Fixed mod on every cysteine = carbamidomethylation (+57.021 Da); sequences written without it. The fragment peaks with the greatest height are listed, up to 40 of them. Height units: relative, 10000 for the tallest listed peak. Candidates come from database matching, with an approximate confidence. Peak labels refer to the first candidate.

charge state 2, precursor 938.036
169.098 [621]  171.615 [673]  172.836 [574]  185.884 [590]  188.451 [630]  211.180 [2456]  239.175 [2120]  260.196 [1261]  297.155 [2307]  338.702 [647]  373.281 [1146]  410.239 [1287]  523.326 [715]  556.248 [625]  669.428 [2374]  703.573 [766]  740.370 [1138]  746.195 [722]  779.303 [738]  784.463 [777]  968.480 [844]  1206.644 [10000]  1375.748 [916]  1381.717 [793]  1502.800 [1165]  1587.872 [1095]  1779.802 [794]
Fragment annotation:
- 260.196: y2 +LK
- 373.281: y3 +L
- 669.428: y6 +PAQ
- 784.463: y7 +D
- 239.175: b2 +(+26.02)-VL
- 1206.644: b11
- 1502.800: b14 +PAQ
- 211.180: a2
- 169.098: internal-PA
- 297.155: internal-PAQ
- 410.239: internal-PAQL
- 523.326: internal-PAQLL
Peptide: (+26.02)-VLIDGRPSNIDPAQLLK
Est. probability: 0.40
Also possible: none found
Neutral mass: 1874.057 Da

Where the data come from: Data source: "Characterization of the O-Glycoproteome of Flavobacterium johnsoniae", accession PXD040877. In terms of species, the sample is from Flavobacterium johnsoniae UW101. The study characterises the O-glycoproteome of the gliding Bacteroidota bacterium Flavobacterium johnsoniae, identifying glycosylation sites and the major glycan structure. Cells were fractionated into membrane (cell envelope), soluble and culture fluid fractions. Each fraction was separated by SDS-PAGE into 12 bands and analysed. Proteins were digested with trypsin. Measured on Orbitrap Fusion Lumos.